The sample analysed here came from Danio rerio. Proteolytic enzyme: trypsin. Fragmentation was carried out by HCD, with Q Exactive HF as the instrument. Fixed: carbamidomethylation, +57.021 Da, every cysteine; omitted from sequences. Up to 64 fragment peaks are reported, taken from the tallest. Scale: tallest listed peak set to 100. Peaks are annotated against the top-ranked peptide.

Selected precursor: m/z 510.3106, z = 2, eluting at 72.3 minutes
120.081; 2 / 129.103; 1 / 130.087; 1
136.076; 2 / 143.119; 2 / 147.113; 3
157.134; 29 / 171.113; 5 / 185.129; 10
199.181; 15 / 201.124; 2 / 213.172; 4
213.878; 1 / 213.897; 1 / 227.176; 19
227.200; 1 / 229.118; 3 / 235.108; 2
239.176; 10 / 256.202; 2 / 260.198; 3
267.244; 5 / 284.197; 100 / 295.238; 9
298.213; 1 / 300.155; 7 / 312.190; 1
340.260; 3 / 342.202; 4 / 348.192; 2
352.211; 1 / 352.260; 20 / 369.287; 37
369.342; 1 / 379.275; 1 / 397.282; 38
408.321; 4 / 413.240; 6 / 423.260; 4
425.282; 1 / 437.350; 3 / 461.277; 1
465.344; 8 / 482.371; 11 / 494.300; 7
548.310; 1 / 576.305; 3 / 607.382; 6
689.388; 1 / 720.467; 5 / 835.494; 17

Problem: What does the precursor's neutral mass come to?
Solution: Subtract 1.00728 from the m/z and multiply the result by 2: 1018.607 Da.

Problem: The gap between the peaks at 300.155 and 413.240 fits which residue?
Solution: A difference of 113.085 is observed; it matches leucine or isoleucine (L/I), residue mass 113.084.

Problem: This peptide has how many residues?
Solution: Residue count: 9.

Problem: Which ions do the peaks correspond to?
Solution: y(1) 147.113, y(2) 260.198, y(3) 423.260, y(4) 494.300, y(5) 607.382, y(6) 720.467, y(7) 835.494, b(2) 185.129, b(3) 300.155, b(4) 413.240, y(1)-H2O 129.103, y(1)-NH3 130.087, a(2) 157.134, internal-LIA 298.213, internal-LDL 342.202, internal-IAY 348.192, internal-LIAY 461.277, immonium Y 136.076

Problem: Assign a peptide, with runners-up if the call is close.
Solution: ALDLIAYLK
Match confidence: very high
Lower-ranked matches: -

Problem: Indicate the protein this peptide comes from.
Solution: Aminopeptidase (erap2, B1H1J0), residues 654 to 662.

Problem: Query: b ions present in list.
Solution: b2, b3 and b4.